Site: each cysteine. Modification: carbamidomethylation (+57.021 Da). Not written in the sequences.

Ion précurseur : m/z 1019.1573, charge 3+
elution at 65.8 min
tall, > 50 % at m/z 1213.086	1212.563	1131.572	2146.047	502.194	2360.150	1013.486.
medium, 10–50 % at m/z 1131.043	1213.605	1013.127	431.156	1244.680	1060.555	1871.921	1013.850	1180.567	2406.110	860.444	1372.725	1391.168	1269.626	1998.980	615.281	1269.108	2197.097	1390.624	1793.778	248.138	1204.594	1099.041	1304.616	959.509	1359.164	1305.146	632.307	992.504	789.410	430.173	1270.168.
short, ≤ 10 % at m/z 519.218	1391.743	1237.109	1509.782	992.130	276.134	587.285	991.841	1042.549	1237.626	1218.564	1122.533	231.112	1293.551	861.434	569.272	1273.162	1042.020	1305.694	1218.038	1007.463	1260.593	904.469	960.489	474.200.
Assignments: 789.410 is y7, 860.444 is y8, 959.509 is y9, 1060.555 is y10, 1131.572 is y11, 1244.680 is y12, 1372.725 is y13, 1509.782 is y14, 1871.921 is y17, 1131.043 is y20^2+, 1212.563 is y21^2+, 1269.108 is y22^2+, 1304.616 is y23^2+, 276.134 is b2, 519.218 is b5, 632.307 is b6, 1042.549 is y10-18, 2197.097 is y20-64, 1099.041 is y20-64^2+, 1122.533 is y20-17^2+, 2360.150 is y21-64, 2406.110 is y21-18, 1260.593 is y22-17^2+, 430.173 is b4-18, 431.156 is b4-17, 502.194 is b5-17, 615.281 is b6-17, 1793.778 is b15-18, 248.138 is a2, 1013.486 is precursor-17^3+
Hits:
#1 QFGDAIYNFQSM(ox)QHQIATVATEIEAAR 90%
Mods: oxidation on M12
Monoisotopic mass: 3054.4505 Da
Error: -0.2 ppm
Backbone bonds with an ion: 14 of 26
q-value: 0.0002
Measured neutral mass: 3054.450 Da
Residues whose order the peaks leave open: Q1-F2, G3-D4, N8-Q10, S11-Q13, T21-R27

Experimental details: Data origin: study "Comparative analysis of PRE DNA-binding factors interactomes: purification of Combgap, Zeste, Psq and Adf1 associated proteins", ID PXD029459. Species of origin: Drosophila melanogaster. Affinity purification coupled to mass spectrometry was used to identify proteins associated with four Polycomb Response Element DNA-binding factors (Combgap, Psq, Zeste and Adf1) in Drosophila. Nuclear extracts from S2 cells were immunoprecipitated with polyclonal antibodies against each factor or with non-immune rabbit IgG as a control, each in triplicate. Recorded for this sample: strain: S2 cells; material: nuclear extract; extract: immunoprecipitation eluate. Enzyme used for proteolysis: trypsin. Mass spectrometer used: Orbitrap Fusion Lumos.